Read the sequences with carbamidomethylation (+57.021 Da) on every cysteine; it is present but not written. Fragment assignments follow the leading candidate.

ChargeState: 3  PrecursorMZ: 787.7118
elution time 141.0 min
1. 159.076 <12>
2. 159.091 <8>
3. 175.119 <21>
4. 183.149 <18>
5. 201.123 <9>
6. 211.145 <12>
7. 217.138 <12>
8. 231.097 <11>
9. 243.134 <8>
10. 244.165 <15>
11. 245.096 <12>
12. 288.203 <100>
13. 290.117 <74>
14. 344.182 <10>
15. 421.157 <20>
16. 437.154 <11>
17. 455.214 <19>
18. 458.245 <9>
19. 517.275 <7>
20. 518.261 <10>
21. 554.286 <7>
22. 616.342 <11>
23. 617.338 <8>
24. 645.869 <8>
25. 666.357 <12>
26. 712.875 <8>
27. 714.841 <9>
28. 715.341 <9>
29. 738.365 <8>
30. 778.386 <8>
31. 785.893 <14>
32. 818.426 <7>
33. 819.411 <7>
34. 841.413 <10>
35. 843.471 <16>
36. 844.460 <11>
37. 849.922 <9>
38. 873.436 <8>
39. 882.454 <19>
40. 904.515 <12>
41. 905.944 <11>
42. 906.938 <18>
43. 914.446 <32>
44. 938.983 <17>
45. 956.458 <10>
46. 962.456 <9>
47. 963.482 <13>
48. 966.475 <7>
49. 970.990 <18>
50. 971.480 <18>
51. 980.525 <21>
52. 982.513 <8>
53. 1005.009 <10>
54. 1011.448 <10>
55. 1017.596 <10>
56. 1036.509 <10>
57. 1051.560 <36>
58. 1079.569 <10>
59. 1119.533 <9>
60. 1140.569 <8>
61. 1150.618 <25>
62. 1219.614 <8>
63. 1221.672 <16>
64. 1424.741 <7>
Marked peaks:
175.119 y1
288.203 y2
517.275 y4
616.342 y5
843.471 y7
980.525 y8
1051.560 y9
1150.618 y10
1221.672 y11
785.893 y14++
849.922 y15++
914.446 y16++
970.990 y17++
1036.509 y18++
159.076 b2
290.117 b3
421.157 b4
841.413 y15-NH3++
905.944 y16-NH3++
938.983 y17-CH4SO++
243.134 int IE
Matches:
1. TGMMIEQM(ox)AMAVAHNIVNDIR (prob. 50%)
2. TGMMIEQMAM(ox)AVAHNIVNDIR (prob. 45%)
The site of the modification is ambiguous.
Protein's organism: Aquifex aeolicus | Precursor neutral mass: 2360.114 Da

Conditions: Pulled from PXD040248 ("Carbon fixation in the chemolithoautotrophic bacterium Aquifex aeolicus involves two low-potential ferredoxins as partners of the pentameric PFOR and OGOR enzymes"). Biological source: Aquifex aeolicus. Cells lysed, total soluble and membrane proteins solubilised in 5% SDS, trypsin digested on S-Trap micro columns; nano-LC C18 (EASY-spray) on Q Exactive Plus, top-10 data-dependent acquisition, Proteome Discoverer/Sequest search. Recorded for this sample: strain: VF5; material: cells; medium: SME mineral medium with thiosulfate under H2/CO2; time: late exponential phase; extract: total protein extract (5% SDS), S-Trap digestion. Proteins were proteolysed with trypsin. The data were collected using HCD fragmentation.